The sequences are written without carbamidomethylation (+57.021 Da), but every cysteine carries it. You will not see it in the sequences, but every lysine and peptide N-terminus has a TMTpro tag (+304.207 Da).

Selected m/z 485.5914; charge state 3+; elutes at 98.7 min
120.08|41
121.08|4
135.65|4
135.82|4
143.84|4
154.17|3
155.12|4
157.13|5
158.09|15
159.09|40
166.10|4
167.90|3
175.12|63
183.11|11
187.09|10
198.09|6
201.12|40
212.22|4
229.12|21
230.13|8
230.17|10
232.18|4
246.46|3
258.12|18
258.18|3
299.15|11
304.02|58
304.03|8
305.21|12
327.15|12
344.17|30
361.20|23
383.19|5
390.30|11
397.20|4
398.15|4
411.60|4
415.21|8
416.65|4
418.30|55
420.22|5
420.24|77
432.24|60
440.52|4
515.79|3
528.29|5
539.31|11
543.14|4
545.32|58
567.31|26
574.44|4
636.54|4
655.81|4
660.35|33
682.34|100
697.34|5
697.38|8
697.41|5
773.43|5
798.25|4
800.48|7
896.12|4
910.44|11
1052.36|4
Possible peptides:
1. DFDLDLAWR	almost certain, 99%
PTMs: only the fixed ones | Error: -0.2 ppm | Matched intensity: 68% | Cleavages seen: 8 of 8 | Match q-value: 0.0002 | Species: Rattus norvegicus | Measured neutral mass: 1453.752 Da | Residues whose order the peaks leave open: none
Fragment assignments:
120.08 → imm F
158.09 → y1-NH3
159.09 → imm W
175.12 → y1
201.12 → int DL-CO
229.12 → int DL
230.13 → int AW-CO
258.12 → int AW
305.21 → cleaved tag
344.17 → y2-NH3
361.20 → y2
415.21 → y3-NH3
420.24 → b1
432.24 → y3
528.29 → y4-NH3
539.31 → a2
545.32 → y4
567.31 → b2
660.35 → y5
682.34 → b3
773.43 → y6
910.44 → b5

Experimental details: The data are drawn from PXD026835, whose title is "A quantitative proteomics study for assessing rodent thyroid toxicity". Sample species: Rattus norvegicus. Sample details: strain: Wistar (RjHan:WI), male; material: liver; fraction: 2. Proteolysis: trypsin. Instrument and fragmentation method: Q Exactive HF, HCD.